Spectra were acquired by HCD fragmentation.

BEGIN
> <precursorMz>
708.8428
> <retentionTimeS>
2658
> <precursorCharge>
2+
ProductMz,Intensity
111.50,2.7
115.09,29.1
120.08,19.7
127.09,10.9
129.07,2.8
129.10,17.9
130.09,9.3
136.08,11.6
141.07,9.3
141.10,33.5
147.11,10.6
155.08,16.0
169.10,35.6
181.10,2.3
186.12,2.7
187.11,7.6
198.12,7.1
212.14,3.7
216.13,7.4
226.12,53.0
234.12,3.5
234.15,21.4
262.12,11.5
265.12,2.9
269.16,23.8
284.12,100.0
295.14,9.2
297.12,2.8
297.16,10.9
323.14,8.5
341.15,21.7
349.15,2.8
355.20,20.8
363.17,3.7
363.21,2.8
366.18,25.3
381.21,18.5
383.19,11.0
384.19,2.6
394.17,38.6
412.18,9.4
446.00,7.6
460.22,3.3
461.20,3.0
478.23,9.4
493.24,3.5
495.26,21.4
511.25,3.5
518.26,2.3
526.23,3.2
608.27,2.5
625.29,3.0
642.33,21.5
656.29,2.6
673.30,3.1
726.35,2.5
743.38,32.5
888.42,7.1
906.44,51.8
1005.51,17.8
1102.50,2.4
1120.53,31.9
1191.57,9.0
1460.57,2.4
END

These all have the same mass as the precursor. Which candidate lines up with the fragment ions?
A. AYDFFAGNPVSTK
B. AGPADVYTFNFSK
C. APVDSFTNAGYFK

Selected: B, AGPADVYTFNFSK.

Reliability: 99%
Ions assigned: y1 at 147.11 | y2 at 234.15 | y3 at 381.21 | y4 at 495.26 | y5 at 642.33 | y6 at 743.38 | y7 at 906.44 | y8 at 1005.51 | y9 at 1120.53 | y10 at 1191.57 | b2 at 129.07 | b3 at 226.12 | b4 at 297.16 | b5 at 412.18 | b6 at 511.25 | y1-H2O at 129.10 | y1-NH3 at 130.09 | y2-H2O at 216.13 | y3-H2O at 363.21 | y4-NH3 at 478.23 | y5-NH3 at 625.29 | y6-NH3 at 726.35 | y7-H2O at 888.42 | b5-H2O at 394.17 | b6-H2O at 493.24 | a3 at 198.12 | a4 at 269.16 | a5 at 384.19 | internal GP-CO at 127.09 | internal PA-CO at 141.10 | internal GP at 155.08 | internal PA at 169.10 | internal FN-CO at 234.12 | internal FN at 262.12 | internal YT at 265.12 | internal PAD at 284.12 | internal GPAD at 341.15 | internal NFS at 349.15 | internal TFN at 363.17 | internal PADV at 383.19 | internal YTFN at 526.23 | imm. F at 120.08 | imm. Y at 136.08